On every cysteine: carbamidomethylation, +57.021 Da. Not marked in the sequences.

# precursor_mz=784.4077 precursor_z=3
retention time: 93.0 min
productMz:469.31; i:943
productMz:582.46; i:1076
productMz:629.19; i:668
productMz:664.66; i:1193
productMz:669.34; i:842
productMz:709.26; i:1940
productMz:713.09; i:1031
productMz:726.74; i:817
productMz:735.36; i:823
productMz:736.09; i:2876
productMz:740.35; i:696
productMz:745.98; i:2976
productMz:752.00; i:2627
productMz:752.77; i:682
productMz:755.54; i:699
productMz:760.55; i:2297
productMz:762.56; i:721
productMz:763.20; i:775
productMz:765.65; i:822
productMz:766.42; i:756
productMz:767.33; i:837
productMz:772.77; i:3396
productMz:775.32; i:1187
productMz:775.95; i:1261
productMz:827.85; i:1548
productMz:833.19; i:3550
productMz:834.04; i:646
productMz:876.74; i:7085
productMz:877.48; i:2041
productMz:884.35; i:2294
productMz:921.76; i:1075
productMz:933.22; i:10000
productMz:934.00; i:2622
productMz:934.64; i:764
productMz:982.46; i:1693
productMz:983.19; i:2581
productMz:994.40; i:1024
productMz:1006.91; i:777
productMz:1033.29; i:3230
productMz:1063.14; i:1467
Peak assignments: 469.31 b6-H2O | 629.19 y12(2+) | 664.66 y13(2+) | 669.34 b8-H2O | 726.74 b16(2+) | 745.98 b17-H2O(2+) | 752.00 precursor-H3PO4(3+) | 833.19 y16(2+) | 876.74 y17(2+) | 933.22 y18(2+) | 982.46 y19(2+) | 1033.29 y20(2+) | 1063.14 y22-H3PO4(2+)
Best match: AGSATVLSGS[Phospho]IAGLEGGSQLALRR
Chance of being right: 70%
Other candidates: AGSATVLSGSIAGLEGGS[Phospho]QLALRR (prob. 15%)
Protein: Unconventional myosin-XVIIIa (Myo18a, Q9JMH9) | Location: 974-997

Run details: The material is from Mus musculus. Peptides were produced with trypsin as the protease. Ion dissociation was performed by CID. Low-resolution MS/MS; allow 0.5 m/z on fragment masses.